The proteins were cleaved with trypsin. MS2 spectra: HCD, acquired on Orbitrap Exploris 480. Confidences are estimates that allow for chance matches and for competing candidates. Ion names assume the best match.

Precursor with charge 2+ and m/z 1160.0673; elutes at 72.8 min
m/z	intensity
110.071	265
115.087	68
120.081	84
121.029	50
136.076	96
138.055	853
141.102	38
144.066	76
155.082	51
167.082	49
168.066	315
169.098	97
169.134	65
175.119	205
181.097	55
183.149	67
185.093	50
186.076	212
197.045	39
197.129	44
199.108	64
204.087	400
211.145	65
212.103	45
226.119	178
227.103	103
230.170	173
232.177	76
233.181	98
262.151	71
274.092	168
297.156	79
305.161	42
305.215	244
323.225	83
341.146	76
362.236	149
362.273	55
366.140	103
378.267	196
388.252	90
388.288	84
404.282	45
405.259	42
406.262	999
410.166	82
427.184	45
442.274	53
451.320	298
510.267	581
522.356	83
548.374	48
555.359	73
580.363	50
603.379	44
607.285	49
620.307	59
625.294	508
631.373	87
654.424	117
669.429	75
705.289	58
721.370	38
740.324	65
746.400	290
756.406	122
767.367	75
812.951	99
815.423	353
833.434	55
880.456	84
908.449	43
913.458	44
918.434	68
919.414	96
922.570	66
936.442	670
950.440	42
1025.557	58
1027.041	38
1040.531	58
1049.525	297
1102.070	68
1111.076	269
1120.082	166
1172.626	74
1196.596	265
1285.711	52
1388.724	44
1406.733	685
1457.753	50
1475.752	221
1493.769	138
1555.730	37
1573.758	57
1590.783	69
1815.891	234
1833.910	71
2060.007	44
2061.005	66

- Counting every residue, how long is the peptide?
  It contains 17 residues.

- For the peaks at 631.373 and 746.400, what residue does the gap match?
  A gap of 115.027 fits aspartate (D), residue mass 115.027.

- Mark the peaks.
  immonium F = 120.08, int. PV-CO = 169.13, y1 = 175.12, int. PI-CO = 183.15, int. PV = 197.13, int. PI = 211.15, int. PQ = 226.12, y2-NH3 = 305.16, intact tag = 305.22, int. PQD = 341.15, a1 = 378.27, b1 = 406.26, int. PVDD = 427.18, y4 = 510.27, a3 = 603.38, y5-H2O = 607.29, y5 = 625.29, b3 = 631.37, y6 = 740.32, b4 = 746.40, b5-H3PO4 = 815.42, y16-H3PO4++ = 908.45, y8-H2O = 918.43, y8-NH3 = 919.41, y8 = 936.44, b7-H3PO4 = 1025.56, y9 = 1049.53, parent-H3PO4++ = 1111.08, b8-H3PO4 = 1172.63, y10 = 1196.60, b9-H3PO4 = 1285.71, y12-H2O = 1388.72, y12 = 1406.73, y13-H3PO4 = 1475.75, y13-H2O = 1555.73, y14-H3PO4 = 1590.78, y16-H3PO4 = 1815.89

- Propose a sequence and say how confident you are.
  [TMTpro]-TPQDS[Phospho]PIFLPVDDTSFR [99%]

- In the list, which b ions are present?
  b1, b3 and b4.

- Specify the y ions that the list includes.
  y1, y4, y5, y6, y8, y9, y10 and y12.

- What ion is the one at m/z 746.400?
  m/z 746.400 corresponds to b4, i.e. the first 4 residues (TPQD), charge 1+.

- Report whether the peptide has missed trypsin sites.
  No.